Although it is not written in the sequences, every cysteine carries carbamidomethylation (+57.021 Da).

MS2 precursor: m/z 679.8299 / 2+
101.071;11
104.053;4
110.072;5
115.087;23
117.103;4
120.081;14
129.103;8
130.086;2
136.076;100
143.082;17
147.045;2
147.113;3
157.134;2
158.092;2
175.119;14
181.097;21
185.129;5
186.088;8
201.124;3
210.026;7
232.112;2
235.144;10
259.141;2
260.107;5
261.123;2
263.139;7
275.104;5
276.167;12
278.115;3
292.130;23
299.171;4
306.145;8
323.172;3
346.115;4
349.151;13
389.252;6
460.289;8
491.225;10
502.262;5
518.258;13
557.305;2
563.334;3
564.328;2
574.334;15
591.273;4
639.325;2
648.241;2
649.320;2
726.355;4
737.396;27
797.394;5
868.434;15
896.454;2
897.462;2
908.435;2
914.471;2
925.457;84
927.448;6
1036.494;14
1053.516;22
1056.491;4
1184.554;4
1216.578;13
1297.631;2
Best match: (carb)-VYQGMYNAITR
Confidence in the match: confident
Modifications: carbamylation on the N-terminus
Mass error: +0.3 ppm
Matched intensity: 75%
Bond coverage: 10 of 10
Taxon: Homo sapiens
Assigned peaks: 175.12 -> y1 +R; 276.17 -> y2 +T; 389.25 -> y3 +I; 460.29 -> y4 +A; 574.33 -> y5 +N; 737.40 -> y6 +Y; 868.43 -> y7 +M; 925.46 -> y8 +G; 1053.52 -> y9 +Q; 1216.58 -> y10 +Y; 143.08 -> b1 +(carb)-V; 306.15 -> b2 +Y; 491.23 -> b4 +QG; 158.09 -> y1-NH3; 259.14 -> y2-NH3; 557.31 -> y5-NH3; 908.44 -> y8-NH3; 1036.49 -> y9-NH3; 518.26 -> y9-H2O++; 115.09 -> a1; 157.13 -> AI-CO internal; 185.13 -> AI internal; 186.09 -> QG internal; 278.12 -> YN internal; 292.13 -> YQ internal; 299.17 -> NAI internal; 349.15 -> YQG internal; 101.07 -> imm. Q; 104.05 -> imm. M; 136.08 -> imm. Y

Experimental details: The origin of the sample is Homo sapiens. Sample details: material: liver tissue; method: LC-MS/MS, Q Exactive HF. The method of fragmentation was HCD.